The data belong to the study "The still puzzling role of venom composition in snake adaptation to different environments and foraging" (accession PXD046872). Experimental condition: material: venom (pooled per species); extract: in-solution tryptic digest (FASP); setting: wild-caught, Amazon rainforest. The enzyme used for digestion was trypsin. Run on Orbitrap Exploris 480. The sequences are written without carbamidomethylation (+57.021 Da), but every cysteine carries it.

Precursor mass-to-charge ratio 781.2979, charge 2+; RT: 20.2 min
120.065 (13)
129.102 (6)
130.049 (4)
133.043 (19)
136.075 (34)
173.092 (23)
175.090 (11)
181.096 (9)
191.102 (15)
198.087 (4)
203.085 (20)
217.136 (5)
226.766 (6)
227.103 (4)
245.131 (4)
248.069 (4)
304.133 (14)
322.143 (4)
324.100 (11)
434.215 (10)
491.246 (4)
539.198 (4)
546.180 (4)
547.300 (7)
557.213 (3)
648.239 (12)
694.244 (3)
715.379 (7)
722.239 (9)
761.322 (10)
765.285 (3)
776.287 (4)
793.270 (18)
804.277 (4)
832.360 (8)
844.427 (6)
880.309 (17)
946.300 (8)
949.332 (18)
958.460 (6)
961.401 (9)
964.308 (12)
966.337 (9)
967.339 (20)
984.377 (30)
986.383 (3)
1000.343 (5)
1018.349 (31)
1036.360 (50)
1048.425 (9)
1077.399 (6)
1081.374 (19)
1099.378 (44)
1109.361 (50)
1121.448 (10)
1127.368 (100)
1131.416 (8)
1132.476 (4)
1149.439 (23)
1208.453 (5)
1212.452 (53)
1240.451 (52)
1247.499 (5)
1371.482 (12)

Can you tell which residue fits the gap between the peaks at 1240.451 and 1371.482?
It works out to 131.031, which fits methionine (M) (residue mass 131.040).

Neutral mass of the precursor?
With 1.00728 as the proton mass, (m/z − 1.00728) × 2 = 1560.581 Da.

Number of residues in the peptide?
Peptide length = 13 residues.

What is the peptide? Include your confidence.
YCTCHASSCIMAT
Conf.: secure, 98%

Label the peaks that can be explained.
y1	120.065
imm C(cam)	133.043
imm Y	136.075
y2-H2O	173.092
internal MA-CO	175.090
y2	191.102
internal MA	203.085
internal IM-CO	217.136
internal IM	245.131
internal SC	248.069
y3-H2O	304.133
y3	322.143
b2	324.100
a5	694.244
b5	722.239
b6	793.270
b7	880.309
b8-H2O	949.332
b8	967.339
a9	1099.378
b9-H2O	1109.361
b9	1127.368
a10	1212.452
b10	1240.451
b11	1371.482